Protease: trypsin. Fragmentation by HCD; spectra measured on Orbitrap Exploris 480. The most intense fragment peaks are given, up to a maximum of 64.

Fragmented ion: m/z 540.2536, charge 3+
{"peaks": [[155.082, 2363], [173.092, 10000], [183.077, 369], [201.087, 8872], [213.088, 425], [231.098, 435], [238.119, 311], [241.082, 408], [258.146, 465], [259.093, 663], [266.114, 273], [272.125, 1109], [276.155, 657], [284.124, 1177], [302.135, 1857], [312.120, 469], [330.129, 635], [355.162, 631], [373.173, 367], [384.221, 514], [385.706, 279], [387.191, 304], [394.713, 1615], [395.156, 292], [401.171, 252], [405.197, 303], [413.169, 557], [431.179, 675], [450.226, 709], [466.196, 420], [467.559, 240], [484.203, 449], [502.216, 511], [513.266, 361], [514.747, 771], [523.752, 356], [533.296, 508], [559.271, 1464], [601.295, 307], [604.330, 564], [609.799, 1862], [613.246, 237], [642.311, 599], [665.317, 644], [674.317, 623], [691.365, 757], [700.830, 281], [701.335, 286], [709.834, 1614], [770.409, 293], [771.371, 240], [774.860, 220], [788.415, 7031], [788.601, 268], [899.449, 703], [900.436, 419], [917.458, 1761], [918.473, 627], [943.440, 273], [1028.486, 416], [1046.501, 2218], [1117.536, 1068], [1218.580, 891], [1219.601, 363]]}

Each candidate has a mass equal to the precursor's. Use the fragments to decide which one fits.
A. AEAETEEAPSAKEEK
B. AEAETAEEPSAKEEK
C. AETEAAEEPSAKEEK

Best fit: B
Matched b and y ions by option: 17 for A, 20 for B and 17 for C.

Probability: 99%
Peak identities: a2 173.092; b2-18 183.077; b2 201.087; int ET-18 213.088; int ET 231.098; int EE-18 241.082; y2-18 258.146; int EE 259.093; b3 272.125; y2 276.155; int AET-18 284.124; int AET 302.135; int EAE-18 312.120; int EAE 330.129; a4 373.173; int PSAK 384.221; y7-18^2 385.706; y3-18 387.191; y7^2 394.713; b4 401.171; y3 405.197; int EAET 431.179; y8-18^2 450.226; b5-18 484.203; b5 502.216; int PSAKE 513.266; y9-18^2 514.747; y9^2 523.752; y4 533.296; y10^2 559.271; y5 604.330; y11^2 609.799; int PSAKEE 642.311; y12-18^2 665.317; y12^2 674.317; y6 691.365; y13-18^2 700.830; y13-18^2 M+1 701.335; y13^2 709.834; y7-18 770.409; y7 788.415; y8-18 899.449; y8-17 900.436; y8 917.458; y9-18 1028.486; y9 1046.501; y10 1117.536; y11 1218.580